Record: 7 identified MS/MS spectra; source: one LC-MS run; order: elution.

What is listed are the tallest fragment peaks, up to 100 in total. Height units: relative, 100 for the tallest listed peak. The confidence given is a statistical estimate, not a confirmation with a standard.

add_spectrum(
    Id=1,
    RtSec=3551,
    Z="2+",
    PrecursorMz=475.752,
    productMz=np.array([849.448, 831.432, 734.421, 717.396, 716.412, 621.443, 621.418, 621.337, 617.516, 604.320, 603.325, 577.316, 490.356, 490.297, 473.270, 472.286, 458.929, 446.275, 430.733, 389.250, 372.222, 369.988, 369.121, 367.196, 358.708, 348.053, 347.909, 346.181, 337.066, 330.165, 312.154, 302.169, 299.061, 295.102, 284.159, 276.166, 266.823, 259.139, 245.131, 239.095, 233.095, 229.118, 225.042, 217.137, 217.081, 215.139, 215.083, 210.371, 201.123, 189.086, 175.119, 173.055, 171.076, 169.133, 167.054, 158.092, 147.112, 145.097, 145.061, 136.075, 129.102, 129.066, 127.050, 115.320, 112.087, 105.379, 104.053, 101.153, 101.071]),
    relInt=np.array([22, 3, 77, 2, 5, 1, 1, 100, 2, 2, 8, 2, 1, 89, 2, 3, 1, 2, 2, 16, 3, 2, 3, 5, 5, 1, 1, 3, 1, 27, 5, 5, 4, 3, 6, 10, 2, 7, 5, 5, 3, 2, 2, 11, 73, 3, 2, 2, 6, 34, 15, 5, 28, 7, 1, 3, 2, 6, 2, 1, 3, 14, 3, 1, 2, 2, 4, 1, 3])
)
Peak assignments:
175.119,y1+ +R
276.166,y2+ +T
389.250,y3+ +L
490.297,y4+ +T
621.337,y5+ +M
734.421,y6+ +L
849.448,y7+ +D
217.081,b2+ +TD
330.165,b3+ +L
158.092,y1-NH3+
259.139,y2-NH3+
372.222,y3-NH3+
472.286,y4-H2O+
473.270,y4-NH3+
603.325,y5-H2O+
716.412,y6-H2O+
717.396,y6-NH3+
358.708,y6-H2O++
831.432,y7-H2O+
312.154,b3-H2O+
189.086,a2+
302.169,a3+
201.123,internal DL-CO
215.083,internal MT-H2O
215.139,internal TL
217.137,internal LM-CO
229.118,internal DL
233.095,internal MT
245.131,internal LM
346.181,internal LMT
104.053,imm(M)
112.087,imm(R-NH3)
Peptide: TDLMTLTR
Probability correct: 99%
Mods: none
Protein match: Fructose-1,6-bisphosphatase, cytosolic (AXG93_4491s1030, A0A176WS00)

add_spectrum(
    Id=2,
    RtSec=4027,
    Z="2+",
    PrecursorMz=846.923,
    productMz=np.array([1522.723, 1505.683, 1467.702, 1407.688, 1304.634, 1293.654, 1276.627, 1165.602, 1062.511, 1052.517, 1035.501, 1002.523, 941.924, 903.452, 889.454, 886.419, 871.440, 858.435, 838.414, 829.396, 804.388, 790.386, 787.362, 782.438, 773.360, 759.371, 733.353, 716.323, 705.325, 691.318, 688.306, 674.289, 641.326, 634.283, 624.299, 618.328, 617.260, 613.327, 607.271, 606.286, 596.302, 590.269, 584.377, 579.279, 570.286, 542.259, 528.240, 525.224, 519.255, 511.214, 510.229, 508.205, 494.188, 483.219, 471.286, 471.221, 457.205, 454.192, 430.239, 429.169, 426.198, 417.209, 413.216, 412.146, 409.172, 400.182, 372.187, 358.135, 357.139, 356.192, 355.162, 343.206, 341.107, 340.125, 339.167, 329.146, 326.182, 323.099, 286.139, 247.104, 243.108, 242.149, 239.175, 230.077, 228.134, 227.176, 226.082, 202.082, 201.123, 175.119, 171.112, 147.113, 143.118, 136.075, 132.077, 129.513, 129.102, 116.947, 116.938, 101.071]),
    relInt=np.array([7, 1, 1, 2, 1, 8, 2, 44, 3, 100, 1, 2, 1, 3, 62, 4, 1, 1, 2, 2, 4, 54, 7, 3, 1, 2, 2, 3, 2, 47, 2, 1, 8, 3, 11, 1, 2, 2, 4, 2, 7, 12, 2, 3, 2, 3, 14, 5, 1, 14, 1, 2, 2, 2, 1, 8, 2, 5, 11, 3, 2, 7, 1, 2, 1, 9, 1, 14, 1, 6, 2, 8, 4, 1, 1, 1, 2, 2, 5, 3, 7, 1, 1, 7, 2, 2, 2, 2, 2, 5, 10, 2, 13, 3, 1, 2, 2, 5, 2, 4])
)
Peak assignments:
175.119,y1+ +R
343.206,y3+ +PA
430.239,y4+ +S
590.269,y5+ +C[Carbamidomethyl]
691.318,y6+ +T
790.386,y7+ +V
889.454,y8+ +V
1052.517,y9+ +Y
1165.602,y10+ +L
1293.654,y11+ +Q
1522.723,y13+ +DN
171.112,b2+ +AV
286.139,b3+ +D
400.182,b4+ +N
528.240,b5+ +Q
641.326,b6+ +L
804.388,b7+ +Y
903.452,b8+ +V
1002.523,b9+ +V
326.182,y3-NH3+
413.216,y4-NH3+
674.289,y6-NH3+
773.360,y7-NH3+
871.440,y8-H2O+
1276.627,y11-NH3+
510.229,b5-H2O+
511.214,b5-NH3+
624.299,b6-NH3+
787.362,b7-NH3+
143.118,a2+
372.187,a4+
613.327,a6+
838.414,parent-NH3++
201.123,internal VT
202.082,internal DN-CO
230.077,internal DN
242.149,internal QL
243.108,internal NQ
329.146,internal VDN
356.192,internal NQL
358.135,internal DNQ
457.205,internal VDNQ
471.221,internal DNQL
519.255,internal NQLY
101.071,imm(Q)
136.075,imm(Y)
Peptide: AVDNQLYVVTC[Carbamidomethyl]SPAR
Probability correct: 99%
Mods: carbamidomethylation on C11
Protein match: CN hydrolase domain-containing protein (Mp_1g18100, A0AAF6ARF8)

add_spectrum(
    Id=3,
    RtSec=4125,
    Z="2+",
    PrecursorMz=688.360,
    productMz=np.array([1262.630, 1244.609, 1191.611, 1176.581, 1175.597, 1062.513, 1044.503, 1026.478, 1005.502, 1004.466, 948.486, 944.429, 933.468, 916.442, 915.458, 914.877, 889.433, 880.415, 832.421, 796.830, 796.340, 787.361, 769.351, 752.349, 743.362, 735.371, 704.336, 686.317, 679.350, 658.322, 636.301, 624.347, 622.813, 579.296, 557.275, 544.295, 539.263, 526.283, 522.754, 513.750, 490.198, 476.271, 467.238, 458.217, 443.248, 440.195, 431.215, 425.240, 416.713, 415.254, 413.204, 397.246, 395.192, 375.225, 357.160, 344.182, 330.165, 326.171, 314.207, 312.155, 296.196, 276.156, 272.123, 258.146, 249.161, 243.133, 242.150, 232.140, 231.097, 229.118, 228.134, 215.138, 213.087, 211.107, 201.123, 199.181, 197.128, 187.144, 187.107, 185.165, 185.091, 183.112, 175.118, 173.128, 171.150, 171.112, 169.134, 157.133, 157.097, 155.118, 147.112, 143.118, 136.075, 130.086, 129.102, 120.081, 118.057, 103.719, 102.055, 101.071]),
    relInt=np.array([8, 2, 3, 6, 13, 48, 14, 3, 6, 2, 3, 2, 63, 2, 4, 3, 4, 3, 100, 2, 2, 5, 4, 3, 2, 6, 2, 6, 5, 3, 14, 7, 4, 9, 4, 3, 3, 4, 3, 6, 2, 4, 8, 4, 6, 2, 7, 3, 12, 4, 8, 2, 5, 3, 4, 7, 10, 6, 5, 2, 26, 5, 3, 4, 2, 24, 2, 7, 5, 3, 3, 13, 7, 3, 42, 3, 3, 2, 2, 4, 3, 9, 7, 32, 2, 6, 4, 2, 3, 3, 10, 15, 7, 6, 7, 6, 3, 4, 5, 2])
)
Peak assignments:
147.112,y1+ +K
276.156,y2+ +E
375.225,y3+ +V
476.271,y4+ +T
636.301,y5+ +C[Carbamidomethyl]
735.371,y6+ +V
832.421,y7+ +P
416.713,y7++
933.468,y8+ +T
467.238,y8++
1062.513,y9+ +E
1175.597,y10+ +I
1262.630,y11+ +S
201.123,b2+ +LS
314.207,b3+ +I
443.248,b4+ +E
544.295,b5+ +T
129.102,y1-H2O+
130.086,y1-NH3+
258.146,y2-H2O+
915.458,y8-H2O+
916.442,y8-NH3+
1044.503,y9-H2O+
522.754,y9-H2O++
579.296,y10-H2O++
1244.609,y11-H2O+
622.813,y11-H2O++
183.112,b2-H2O+
296.196,b3-H2O+
425.240,b4-H2O+
526.283,b5-H2O+
173.128,a2+
415.254,a4+
679.350,parent-H2O++
169.134,internal PV-CO
197.128,internal PV
211.107,internal VE-H2O
213.087,internal ET-H2O
215.138,internal IE-CO
229.118,internal VE
231.097,internal ET
243.133,internal IE
312.155,internal SIE-H2O
326.171,internal IET-H2O
330.165,internal SIE
344.182,internal IET
357.160,internal PVC[Carbamidomethyl]
431.215,internal SIET
490.198,internal C[Carbamidomethyl]TVE
557.275,internal PVC[Carbamidomethyl]TV
686.317,internal PVC[Carbamidomethyl]TVE
102.055,imm(E)
Peptide: LSIETPVC[Carbamidomethyl]TVEK
Probability correct: 99%
Mods: carbamidomethylation on C8
Protein match: Heme-binding protein 2 (AXG93_2931s1350, A0A176VX92)

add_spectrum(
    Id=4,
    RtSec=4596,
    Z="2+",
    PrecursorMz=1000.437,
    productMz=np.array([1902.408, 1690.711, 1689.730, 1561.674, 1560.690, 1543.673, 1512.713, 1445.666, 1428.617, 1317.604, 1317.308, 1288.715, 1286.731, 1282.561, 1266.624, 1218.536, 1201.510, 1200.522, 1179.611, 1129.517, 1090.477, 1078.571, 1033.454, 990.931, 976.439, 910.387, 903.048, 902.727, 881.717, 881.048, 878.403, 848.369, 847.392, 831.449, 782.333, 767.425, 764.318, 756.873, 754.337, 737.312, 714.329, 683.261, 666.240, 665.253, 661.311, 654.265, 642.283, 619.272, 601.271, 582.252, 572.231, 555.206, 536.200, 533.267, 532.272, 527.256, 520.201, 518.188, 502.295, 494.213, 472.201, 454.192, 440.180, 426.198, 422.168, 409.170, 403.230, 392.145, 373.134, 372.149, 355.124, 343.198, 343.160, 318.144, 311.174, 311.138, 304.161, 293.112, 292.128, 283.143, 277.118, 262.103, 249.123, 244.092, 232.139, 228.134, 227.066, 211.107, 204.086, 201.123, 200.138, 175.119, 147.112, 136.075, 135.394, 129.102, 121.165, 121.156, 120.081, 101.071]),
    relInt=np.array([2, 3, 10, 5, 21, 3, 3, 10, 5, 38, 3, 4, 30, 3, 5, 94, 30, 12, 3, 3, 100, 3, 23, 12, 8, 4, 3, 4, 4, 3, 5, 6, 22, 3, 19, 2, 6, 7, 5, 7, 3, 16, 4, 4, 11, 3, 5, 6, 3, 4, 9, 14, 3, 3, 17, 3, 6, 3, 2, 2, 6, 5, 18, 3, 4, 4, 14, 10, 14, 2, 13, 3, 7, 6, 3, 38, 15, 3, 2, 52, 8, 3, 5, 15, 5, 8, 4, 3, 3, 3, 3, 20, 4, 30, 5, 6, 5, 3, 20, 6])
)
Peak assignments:
175.119,y1+ +R
304.161,y2+ +E
403.230,y3+ +V
532.272,y4+ +E
661.311,y5+ +E
847.392,y6+ +W
976.439,y7+ +E
1033.454,y8+ +G
1090.477,y9+ +G
1218.536,y10+ +Q
1317.604,y11+ +V
1445.666,y12+ +Q
1560.690,y13+ +D
1689.730,y14+ +E
311.138,b2+ +YF
440.180,b3+ +E
555.206,b4+ +D
683.261,b5+ +Q
782.333,b6+ +V
910.387,b7+ +Q
1200.522,y10-H2O+
1201.510,y10-NH3+
714.329,y12-H2O++
1543.673,y13-NH3+
422.168,b3-H2O+
665.253,b5-H2O+
666.240,b5-NH3+
764.318,b6-H2O+
283.143,a2+
754.337,a6+
200.138,internal QV-CO
228.134,internal QV
244.092,internal DQ
249.123,internal FE-CO
277.118,internal FE
343.160,internal DQV
355.124,internal EDQ-H2O
372.149,internal QGGE
373.134,internal EDQ
392.145,internal FED
472.201,internal EDQV
520.201,internal FEDQ
101.071,imm(Q)
120.081,imm(F)
136.075,imm(Y)
Peptide: YFEDQVQGGEWEEVER
Probability correct: 99%
Mods: none
Protein match: CTLH domain-containing protein (AXG93_392s1340, A0A176WRY7)

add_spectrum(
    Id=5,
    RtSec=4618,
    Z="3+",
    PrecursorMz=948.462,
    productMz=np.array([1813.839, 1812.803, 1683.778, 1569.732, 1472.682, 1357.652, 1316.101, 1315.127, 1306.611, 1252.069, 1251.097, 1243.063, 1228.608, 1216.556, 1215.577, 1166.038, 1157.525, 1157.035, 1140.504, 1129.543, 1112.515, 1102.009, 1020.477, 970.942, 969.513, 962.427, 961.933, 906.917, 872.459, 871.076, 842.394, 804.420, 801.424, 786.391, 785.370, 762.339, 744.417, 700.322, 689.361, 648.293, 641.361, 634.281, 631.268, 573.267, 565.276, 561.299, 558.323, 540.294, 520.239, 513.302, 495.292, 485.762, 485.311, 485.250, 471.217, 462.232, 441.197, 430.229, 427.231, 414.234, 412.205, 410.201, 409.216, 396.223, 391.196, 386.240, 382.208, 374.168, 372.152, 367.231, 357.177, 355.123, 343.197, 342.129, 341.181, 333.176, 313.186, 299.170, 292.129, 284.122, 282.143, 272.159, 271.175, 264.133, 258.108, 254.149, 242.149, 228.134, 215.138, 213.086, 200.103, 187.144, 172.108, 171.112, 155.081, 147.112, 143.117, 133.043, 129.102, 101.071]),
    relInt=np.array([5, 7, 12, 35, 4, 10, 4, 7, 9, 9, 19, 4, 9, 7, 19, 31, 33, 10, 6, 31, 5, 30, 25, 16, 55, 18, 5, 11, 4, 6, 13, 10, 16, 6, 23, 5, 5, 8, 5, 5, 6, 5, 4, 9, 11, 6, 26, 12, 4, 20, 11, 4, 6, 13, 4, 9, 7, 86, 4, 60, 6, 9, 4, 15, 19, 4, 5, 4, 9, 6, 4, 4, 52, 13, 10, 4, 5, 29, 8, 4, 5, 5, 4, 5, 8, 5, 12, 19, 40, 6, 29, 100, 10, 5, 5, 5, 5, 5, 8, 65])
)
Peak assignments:
147.112,y1+ +K
333.176,y3+ +GE
430.229,y4+ +P
558.323,y5+ +K
801.424,y7+ +GW
872.459,y8+ +A
969.513,y9+ +P
1129.543,y10+ +C[Carbamidomethyl]
565.276,y10++
1228.608,y11+ +V
1357.652,y12+ +E
1472.682,y13+ +D
1569.732,y14+ +P
785.370,y14++
1683.778,y15+ +N
842.394,y15++
1812.803,y16+ +E
906.917,y16++
970.942,y17++ +Q
1020.477,y18++ +V
1102.009,y19++ +Y
1166.038,y20++ +Q
1215.577,y21++ +V
1251.097,y22++ +A
1315.127,y23++ +Q
215.138,b2+ +TL
343.197,b3+ +Q
414.234,b4+ +A
513.302,b5+ +V
641.361,b6+ +Q
804.420,b7+ +Y
129.102,y1-H2O+
1112.515,y10-NH3+
961.933,y17-H2O++
962.427,y17-NH3++
1157.035,y20-H2O++
1157.525,y20-NH3++
1306.611,y23-NH3++
396.223,b4-H2O+
495.292,b5-H2O+
187.144,a2+
386.240,a4+
485.311,a5+
143.117,internal AV-CO
155.081,internal PG
171.112,internal AV
172.108,internal QA-CO
200.103,internal QA
213.086,internal PD
228.134,internal VQ
242.149,internal LQ
258.108,internal QE
264.133,internal QY-CO
284.122,internal PGE
292.129,internal QY
299.170,internal QAV
313.186,internal LQA
342.129,internal PDE
357.177,internal VQE
372.152,internal QEN
391.196,internal VQY
427.231,internal QAVQ
441.197,internal PDEV
462.232,internal AVQY
471.217,internal VQEN
520.239,internal YVQE
540.294,internal PAGWK
101.071,imm(Q)
133.043,imm(C(cam))
Peptide: TLQAVQYVQENPDEVC[Carbamidomethyl]PAGWKPGEK
Probability correct: 99%
Mods: carbamidomethylation on C16

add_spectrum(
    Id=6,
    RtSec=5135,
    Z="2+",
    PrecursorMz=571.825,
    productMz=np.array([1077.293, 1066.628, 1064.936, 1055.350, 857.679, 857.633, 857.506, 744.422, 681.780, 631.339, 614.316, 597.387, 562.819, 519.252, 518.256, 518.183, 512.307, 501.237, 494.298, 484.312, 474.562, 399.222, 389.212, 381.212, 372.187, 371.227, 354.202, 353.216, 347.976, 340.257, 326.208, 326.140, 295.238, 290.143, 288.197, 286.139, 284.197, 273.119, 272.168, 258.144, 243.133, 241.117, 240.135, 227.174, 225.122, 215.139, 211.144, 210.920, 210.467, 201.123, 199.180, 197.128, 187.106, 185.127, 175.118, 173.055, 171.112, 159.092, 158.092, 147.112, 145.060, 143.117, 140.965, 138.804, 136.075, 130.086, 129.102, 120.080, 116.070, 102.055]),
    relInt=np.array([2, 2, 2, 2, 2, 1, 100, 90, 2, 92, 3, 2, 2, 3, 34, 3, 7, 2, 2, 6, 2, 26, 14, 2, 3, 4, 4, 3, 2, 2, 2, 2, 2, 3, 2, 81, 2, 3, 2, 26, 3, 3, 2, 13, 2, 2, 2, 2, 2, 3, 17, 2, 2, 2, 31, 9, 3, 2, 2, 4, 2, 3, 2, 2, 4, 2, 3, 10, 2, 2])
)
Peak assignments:
175.118,y1+ +R
290.143,y2+ +D
389.212,y3+ +V
518.256,y4+ +E
631.339,y5+ +L
744.422,y6+ +L
857.506,y7+ +L
173.055,b2+ +DG
286.139,b3+ +I
399.222,b4+ +L
512.307,b5+ +L
158.092,y1-NH3+
273.119,y2-NH3+
372.187,y3-NH3+
614.316,y5-NH3+
381.212,b4-H2O+
494.298,b5-H2O+
145.060,a2+
258.144,a3+
371.227,a4+
484.312,a5+
562.819,parent-H2O++
143.117,internal GI-CO
171.112,internal GI
199.180,internal IL-CO
215.139,internal LE-CO
225.122,internal LE-H2O
227.174,internal IL
243.133,internal LE
284.197,internal GIL
340.257,internal ILL
102.055,imm(E)
Peptide: DGILLLEVDR
Probability correct: 99%
Mods: none

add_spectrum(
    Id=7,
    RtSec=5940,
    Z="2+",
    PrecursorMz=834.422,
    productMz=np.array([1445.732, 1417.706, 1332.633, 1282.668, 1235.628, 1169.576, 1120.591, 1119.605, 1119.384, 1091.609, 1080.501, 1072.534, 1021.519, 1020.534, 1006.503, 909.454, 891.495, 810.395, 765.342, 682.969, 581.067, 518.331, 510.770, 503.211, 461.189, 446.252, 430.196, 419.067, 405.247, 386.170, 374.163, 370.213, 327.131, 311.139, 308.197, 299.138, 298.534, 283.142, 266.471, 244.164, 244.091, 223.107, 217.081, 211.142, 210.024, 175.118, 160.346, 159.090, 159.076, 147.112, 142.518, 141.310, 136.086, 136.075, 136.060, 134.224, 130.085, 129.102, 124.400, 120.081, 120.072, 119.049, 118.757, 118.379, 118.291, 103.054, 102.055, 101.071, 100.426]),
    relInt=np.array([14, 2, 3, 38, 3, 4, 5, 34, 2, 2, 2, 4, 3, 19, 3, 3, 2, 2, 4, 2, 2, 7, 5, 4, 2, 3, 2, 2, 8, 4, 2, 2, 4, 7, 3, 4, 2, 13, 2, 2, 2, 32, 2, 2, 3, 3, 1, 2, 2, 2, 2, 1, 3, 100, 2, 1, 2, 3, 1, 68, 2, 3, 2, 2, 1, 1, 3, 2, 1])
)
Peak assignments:
223.107,y2+ +FG
386.170,y3+ +Y
211.142,b2+ +IP
308.197,b3+ +P
405.247,b4+ +P
518.331,b5+ +I
891.495,b8+ +PFE
1020.534,b9+ +E
1119.605,b10+ +V
1282.668,b11+ +Y
1445.732,b12+ +Y
1091.609,a10+
283.142,internal YF-CO
299.138,internal YY-CO
311.139,internal YF
327.131,internal YY
503.211,internal PFEE
765.342,internal PFEEVY
102.055,imm(E)
120.081,imm(F)
136.075,imm(Y)
Peptide: IPPPIPFEEVYYFG
Probability correct: 99%
Mods: none
Protein match: folate gamma-glutamyl hydrolase (Mp_5g13440, A0AAF6BHY4)

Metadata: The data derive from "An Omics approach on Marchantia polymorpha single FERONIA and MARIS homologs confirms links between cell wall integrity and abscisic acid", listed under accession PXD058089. The biological material was derived from Marchantia polymorpha. The study compares Marchantia polymorpha knock-down mutants of the FERONIA homolog (Mpfer-1) and the MARIS homolog (Mpmri-1) with wild-type Tak-1 and Tak-2 by transcriptomics and proteomics. It asks how these cell wall integrity components regulate defense and abscisic acid responses. Thalli with rhizoids ground, urea/DTT extraction, chloroform-methanol precipitation, trypsin digest; pooled library SCX StageTip fractionation; EASY-nLC 1200 C18 nanoLC, Q Exactive Plus, data-dependent Top15 HCD. Sample details: run type: fraction series; material: thallus with rhizoids; pooled conditions: Tak-1, Tak-2, Mpfer-1, Mpmri-1; extract: strong cation exchange fractionation; fraction: SCX fraction 5. The peptides come from proteins digested with trypsin. Instrument and fragmentation method: Q Exactive Plus, HCD.